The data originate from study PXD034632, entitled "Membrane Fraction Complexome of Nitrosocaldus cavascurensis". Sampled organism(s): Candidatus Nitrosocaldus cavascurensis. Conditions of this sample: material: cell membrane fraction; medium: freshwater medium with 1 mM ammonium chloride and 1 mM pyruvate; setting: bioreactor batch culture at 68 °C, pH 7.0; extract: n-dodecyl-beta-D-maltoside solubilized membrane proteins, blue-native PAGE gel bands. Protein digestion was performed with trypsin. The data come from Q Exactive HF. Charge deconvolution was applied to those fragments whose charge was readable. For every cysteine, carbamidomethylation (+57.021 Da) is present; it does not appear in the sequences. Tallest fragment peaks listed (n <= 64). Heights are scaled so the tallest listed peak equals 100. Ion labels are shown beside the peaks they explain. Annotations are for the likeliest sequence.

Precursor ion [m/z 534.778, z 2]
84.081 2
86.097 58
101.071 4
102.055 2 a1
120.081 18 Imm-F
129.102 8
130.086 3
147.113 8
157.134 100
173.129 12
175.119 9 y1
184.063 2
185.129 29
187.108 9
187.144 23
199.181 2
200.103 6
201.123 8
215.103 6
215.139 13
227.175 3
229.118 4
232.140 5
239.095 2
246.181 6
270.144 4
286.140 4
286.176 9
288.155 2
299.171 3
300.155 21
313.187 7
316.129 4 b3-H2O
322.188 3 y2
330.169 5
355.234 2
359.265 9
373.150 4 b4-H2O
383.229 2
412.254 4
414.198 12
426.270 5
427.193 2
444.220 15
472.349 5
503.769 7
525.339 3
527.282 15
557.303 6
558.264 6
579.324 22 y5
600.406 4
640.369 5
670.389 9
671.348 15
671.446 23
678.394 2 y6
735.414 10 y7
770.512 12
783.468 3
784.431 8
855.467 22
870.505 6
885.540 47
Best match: EGFGVGTVFR
ID confidence: 0.90
Other possibilities: none in contention
Modified residues: none
Elemental formula: C49H73N13O14
Monoisotopic mass: 1067.5400 Da
Share of listed intensity explained: 11%
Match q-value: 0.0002
Source protein: Putative polyketide cyclase/dehydrase (NCAV_1575, A0A2K5ASV8)
Organism: Candidatus Nitrosocaldus
Measured neutral mass: 1067.541 Da
Order not shown by the fragments: E1-F3, G6-V8